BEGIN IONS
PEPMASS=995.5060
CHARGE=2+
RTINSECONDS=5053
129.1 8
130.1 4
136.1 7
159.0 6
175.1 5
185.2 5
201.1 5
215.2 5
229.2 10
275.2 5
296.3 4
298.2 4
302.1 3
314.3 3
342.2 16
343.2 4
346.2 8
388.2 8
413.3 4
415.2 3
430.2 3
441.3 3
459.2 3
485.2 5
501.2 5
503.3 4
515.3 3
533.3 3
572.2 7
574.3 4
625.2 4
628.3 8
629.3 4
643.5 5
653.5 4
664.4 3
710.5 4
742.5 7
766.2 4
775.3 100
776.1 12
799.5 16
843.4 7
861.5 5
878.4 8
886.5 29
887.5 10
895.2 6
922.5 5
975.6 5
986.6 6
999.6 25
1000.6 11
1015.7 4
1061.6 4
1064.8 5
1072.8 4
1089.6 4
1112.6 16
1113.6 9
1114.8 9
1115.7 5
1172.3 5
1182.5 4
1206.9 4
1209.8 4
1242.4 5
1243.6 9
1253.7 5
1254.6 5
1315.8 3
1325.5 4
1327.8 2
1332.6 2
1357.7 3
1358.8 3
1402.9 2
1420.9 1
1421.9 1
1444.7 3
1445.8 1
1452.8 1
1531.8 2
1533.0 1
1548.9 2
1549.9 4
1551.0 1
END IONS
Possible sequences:
  VDMLSSNMIISGPAADLGAK | 99%
Modified residues: none
Elemental formula: C84H144N22O29S2
Monoisotopic mass: 1988.9911 Da
Error: +3.2 ppm
Intensity explained: 39%
Bonds covered: 15 of 19
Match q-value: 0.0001
Protein: DENN domain-containing protein 2A (Dennd2a, Q8C4S8)
Protein positions: 6-25
Neutral mass: 1988.997 Da
Matched peaks: y1-H2O+ at 129.1 | y2-NH3+ at 201.1 | b2+ at 215.2 | y3+ at 275.2 | b3+ at 346.2 | y4+ at 388.2 | b4-H2O+ at 441.3 | b4+ at 459.2 | y5-H2O+ at 485.2 | y5+ at 503.3 | y6+ at 574.3 | y7-NH3+ at 628.3 | y8+ at 742.5 | y9+ at 799.5 | b8-NH3+ at 861.5 | b8+ at 878.4 | y10+ at 886.5 | y10+ M+1 at 887.5 | parent-H2O++ at 986.6 | y11+ at 999.6 | y11+ M+1 at 1000.6 | y12+ at 1112.6 | y12+ M+1 at 1113.6 | y13+ at 1243.6 | y14+ at 1357.7 | y14+ M+1 at 1358.8 | y15+ at 1444.7 | y15+ M+1 at 1445.8

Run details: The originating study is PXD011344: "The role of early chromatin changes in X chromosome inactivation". In terms of species, the sample is from Mus musculus. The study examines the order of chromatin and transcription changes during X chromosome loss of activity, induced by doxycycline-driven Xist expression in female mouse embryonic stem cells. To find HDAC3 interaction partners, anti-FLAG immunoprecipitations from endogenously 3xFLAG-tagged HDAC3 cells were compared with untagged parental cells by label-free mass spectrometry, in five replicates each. Digestion enzyme: trypsin. Fragmentation was carried out by HCD, with Orbitrap Fusion as the instrument. Fragments were measured at unit resolution, so match them within 0.5 m/z.